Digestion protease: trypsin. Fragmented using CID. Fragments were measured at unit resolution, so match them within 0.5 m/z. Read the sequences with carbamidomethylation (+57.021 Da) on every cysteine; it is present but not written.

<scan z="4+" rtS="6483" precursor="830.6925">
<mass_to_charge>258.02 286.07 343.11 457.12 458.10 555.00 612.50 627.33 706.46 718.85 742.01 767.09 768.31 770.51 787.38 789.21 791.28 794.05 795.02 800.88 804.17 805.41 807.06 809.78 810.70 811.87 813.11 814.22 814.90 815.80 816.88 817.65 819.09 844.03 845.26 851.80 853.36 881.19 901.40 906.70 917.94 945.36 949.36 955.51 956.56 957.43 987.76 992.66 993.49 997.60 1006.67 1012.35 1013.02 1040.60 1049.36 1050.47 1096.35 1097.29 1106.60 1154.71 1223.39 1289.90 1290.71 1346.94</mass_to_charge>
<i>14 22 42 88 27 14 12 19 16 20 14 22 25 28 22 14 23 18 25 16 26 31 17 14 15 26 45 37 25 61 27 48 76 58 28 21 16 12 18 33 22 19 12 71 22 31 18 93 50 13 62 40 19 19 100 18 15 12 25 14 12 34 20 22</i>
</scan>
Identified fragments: nothing assigned
Call: no confident match